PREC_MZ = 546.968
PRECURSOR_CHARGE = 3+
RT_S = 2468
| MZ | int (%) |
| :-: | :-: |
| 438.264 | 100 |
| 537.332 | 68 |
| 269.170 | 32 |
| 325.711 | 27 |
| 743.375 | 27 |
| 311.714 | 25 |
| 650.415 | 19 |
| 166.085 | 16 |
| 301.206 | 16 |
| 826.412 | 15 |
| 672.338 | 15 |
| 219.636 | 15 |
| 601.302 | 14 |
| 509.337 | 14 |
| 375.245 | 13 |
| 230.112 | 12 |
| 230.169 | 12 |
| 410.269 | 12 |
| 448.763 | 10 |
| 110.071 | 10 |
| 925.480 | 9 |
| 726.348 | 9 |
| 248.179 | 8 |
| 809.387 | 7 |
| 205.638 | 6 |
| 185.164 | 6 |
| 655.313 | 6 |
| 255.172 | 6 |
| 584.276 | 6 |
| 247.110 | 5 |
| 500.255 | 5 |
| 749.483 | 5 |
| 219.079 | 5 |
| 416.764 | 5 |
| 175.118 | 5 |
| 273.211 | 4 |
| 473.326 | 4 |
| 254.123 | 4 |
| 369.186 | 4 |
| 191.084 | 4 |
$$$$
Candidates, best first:
* [TMT6plex]-AHVIVM[Oxidation]AATNRPN (prob. 99%)
Mods: a TMT 6/10/11-plex tag on the N-terminus and oxidation on M6 | Molecular formula: C67[13C]4H120N21[15N]O20S | Theoretical neutral mass: 1637.8874 Da | Cleavages seen: 10 of 12 | Taxon: Mus musculus | Residues the ladder does not order: N10-R11, P12-N13
Assignments: 110.07: imm(H); 191.08: internal M[Oxidation]A-CO; 219.08: internal M[Oxidation]A; 219.64: b2++; 230.11: y2; 230.17: tag ion; 247.11: internal VM[Oxidation]; 269.17: b3++; 273.21: a1; 301.21: b1; 325.71: b4++; 369.19: y3-NH3; 375.25: b5++; 410.27: a2; 438.26: b2; 448.76: b6++; 500.26: y4; 509.34: a3; 537.33: b3; 584.28: y5-NH3; 601.30: y5; 650.42: b4; 655.31: y6-NH3; 672.34: y6; 726.35: y7-NH3; 743.38: y7; 749.48: b5; 826.41: y8-CH4SO; 925.48: y9-CH4SO

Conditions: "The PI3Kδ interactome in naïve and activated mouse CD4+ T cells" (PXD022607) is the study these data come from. Species sampled: Mus musculus. Experimental condition: material: CD4+ T cell blasts; extract: streptavidin affinity purification; mixed: p110δ-AviTag vs control pull-down, unstimulated vs TCR-stimulated. Enzyme: trypsin. How were the spectra acquired? On Q Exactive Plus, using HCD.